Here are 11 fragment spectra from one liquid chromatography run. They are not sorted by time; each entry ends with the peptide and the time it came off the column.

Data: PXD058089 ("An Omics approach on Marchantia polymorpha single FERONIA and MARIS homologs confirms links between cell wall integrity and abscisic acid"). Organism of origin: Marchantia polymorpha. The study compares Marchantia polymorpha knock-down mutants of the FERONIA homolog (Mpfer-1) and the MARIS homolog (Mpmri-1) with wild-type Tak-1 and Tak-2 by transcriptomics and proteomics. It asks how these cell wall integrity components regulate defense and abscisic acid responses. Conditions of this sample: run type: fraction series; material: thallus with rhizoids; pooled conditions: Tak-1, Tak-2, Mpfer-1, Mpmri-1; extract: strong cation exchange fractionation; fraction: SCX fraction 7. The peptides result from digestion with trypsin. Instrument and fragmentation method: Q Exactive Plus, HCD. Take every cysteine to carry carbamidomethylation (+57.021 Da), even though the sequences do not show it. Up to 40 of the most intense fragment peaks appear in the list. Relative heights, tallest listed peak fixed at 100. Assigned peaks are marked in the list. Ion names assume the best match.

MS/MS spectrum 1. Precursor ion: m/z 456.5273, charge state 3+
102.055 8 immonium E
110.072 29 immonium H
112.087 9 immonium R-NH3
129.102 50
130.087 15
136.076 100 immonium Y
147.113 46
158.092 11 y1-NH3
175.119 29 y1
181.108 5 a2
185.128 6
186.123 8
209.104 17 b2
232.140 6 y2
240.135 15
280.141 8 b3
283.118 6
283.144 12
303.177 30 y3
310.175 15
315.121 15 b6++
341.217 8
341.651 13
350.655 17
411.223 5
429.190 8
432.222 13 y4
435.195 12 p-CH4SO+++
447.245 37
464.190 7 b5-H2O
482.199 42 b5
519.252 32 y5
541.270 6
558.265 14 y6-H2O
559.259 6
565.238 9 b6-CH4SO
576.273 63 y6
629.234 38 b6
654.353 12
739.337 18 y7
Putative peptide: HAASDM(ox)YGSEAGR
ID confidence: 99%
RT (min): 12.7

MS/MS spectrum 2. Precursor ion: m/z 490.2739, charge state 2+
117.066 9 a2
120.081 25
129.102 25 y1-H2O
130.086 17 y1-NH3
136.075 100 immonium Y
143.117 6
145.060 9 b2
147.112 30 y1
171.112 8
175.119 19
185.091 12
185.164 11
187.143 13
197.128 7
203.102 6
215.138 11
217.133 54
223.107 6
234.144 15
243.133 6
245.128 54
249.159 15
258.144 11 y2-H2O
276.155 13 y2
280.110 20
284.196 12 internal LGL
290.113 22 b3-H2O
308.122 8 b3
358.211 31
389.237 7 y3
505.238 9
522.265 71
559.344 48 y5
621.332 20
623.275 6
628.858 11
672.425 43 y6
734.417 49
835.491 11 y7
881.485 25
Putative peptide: GSYLGLIEK
ID confidence: 90%
RT (min): 70.5

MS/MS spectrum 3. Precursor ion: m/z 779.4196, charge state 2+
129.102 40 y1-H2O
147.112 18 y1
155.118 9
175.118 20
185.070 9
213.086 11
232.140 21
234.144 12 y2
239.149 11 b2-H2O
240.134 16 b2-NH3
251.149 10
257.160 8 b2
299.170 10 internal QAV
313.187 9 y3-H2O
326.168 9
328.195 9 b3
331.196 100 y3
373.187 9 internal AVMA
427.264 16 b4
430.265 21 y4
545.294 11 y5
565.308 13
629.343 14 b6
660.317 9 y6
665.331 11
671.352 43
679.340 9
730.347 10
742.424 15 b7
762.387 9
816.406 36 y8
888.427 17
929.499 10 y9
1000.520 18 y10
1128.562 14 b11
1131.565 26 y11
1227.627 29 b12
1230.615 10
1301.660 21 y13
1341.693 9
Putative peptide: KQAVMAIGVDDVPSK
ID confidence: 99%
RT (min): 57.4

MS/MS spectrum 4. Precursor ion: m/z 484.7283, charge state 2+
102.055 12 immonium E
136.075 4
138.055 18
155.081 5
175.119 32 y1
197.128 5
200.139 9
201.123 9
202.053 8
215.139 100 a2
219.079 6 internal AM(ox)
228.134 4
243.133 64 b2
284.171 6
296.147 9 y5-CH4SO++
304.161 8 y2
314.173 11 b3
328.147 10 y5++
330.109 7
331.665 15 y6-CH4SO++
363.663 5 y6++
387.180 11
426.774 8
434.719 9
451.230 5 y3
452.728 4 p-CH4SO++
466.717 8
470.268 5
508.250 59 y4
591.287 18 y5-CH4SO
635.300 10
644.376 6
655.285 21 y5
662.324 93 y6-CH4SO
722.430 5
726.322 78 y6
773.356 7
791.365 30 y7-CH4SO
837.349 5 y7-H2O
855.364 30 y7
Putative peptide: LEAM(ox)GFER
ID confidence: 99%
RT (min): 35.4

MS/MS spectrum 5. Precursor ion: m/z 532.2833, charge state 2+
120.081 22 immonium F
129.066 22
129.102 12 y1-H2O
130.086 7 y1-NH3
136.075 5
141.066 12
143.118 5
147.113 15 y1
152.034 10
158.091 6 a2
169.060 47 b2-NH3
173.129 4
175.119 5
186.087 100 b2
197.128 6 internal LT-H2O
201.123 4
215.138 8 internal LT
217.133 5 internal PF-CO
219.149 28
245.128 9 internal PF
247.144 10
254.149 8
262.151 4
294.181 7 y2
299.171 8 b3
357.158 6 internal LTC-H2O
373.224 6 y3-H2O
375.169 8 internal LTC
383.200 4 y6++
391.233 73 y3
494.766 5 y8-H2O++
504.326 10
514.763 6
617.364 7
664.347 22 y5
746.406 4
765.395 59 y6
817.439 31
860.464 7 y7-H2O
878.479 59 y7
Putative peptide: GQLTCLPFK
ID confidence: 99%
RT (min): 69.7

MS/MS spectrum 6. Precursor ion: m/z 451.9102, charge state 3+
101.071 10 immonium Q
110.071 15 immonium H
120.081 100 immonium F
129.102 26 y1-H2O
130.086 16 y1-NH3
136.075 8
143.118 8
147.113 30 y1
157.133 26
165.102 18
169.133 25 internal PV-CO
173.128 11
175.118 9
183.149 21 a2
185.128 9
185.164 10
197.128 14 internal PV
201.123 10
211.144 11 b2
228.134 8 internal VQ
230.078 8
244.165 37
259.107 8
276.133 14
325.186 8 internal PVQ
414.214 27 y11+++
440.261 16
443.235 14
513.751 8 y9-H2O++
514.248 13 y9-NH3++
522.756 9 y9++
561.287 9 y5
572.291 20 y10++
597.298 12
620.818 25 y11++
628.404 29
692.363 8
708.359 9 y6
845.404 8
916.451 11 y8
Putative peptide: IPVQAHFGELDK
ID confidence: 99%
RT (min): 57.9

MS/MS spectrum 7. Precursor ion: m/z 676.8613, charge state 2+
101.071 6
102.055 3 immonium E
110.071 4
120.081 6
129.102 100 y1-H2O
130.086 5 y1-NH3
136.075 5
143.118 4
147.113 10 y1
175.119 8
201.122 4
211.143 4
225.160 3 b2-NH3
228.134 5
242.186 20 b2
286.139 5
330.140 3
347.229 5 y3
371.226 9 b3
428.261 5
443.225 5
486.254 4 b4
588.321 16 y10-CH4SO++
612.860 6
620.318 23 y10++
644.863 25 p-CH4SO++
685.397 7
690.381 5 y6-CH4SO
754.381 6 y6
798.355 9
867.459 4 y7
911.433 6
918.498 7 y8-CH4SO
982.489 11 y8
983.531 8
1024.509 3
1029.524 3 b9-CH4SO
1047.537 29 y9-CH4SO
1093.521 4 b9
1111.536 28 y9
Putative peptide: LKEDIM(ox)LM(ox)SLK
ID confidence: 99%
Probable co-eluting peptide: NSQLIGVSGYCR/2 at m/z 677.33, with 175.119 -> y1; 330.140 -> b3; 443.225 -> b4; 798.355 -> y7; 911.433 -> y8
RT (min): 56.1

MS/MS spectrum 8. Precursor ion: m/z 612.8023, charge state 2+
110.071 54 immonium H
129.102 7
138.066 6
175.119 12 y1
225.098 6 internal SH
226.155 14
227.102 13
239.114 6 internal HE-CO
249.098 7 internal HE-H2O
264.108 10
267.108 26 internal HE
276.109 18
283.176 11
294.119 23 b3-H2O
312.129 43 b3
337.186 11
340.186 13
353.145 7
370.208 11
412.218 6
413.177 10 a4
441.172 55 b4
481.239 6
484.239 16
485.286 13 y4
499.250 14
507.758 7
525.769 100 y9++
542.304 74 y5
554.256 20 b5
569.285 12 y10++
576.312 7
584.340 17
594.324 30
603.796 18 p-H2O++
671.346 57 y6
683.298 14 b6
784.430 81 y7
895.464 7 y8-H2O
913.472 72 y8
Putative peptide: SSHELEGPVNR
ID confidence: 99%
RT (min): 22.4

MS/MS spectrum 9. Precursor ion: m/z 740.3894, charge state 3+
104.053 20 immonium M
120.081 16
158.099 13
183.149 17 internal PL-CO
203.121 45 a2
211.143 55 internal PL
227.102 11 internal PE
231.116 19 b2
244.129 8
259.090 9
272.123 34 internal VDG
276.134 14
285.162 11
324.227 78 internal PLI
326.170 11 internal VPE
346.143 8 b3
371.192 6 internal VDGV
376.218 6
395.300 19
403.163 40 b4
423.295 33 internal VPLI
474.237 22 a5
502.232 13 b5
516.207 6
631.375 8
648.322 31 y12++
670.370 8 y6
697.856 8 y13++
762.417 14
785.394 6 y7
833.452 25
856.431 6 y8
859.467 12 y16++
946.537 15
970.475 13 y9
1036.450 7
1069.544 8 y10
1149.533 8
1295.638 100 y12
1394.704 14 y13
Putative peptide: MVDGVPLIVPEVNADAMAHIK
ID confidence: 99%
Probable co-eluting peptide: EEFQLAMALAGATK/2 at m/z 740.38, with 259.090 -> b2; 376.218 -> y4; 631.375 -> y7; 762.417 -> y8; 833.452 -> y9; 946.537 -> y10
RT (min): 88.1

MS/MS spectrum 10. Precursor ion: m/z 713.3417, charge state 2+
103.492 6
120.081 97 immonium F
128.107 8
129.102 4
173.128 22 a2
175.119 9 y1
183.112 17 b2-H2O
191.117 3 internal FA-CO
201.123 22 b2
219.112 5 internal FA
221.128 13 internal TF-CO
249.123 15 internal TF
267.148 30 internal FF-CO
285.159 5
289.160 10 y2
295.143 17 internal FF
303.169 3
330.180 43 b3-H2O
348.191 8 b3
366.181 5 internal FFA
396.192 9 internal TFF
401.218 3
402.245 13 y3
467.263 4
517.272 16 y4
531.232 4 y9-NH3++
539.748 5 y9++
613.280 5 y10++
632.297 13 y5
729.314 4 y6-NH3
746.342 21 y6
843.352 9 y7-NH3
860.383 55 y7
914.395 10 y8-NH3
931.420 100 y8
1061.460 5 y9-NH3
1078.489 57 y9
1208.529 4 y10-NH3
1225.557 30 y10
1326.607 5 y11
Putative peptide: VTFFANNDDINR
ID confidence: 99%
RT (min): 66.3

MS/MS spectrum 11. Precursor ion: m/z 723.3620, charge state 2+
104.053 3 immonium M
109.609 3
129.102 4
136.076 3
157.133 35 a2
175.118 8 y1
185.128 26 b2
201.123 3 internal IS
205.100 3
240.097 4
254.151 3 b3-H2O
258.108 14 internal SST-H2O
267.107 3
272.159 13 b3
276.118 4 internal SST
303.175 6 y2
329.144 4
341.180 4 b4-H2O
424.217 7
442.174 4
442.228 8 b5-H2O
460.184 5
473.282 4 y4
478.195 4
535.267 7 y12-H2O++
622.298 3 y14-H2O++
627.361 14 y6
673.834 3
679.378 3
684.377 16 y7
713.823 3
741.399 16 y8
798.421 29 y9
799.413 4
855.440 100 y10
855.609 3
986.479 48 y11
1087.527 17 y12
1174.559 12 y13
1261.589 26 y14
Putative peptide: AISSTMGGGGPGGIQR
ID confidence: 99%
RT (min): 44.3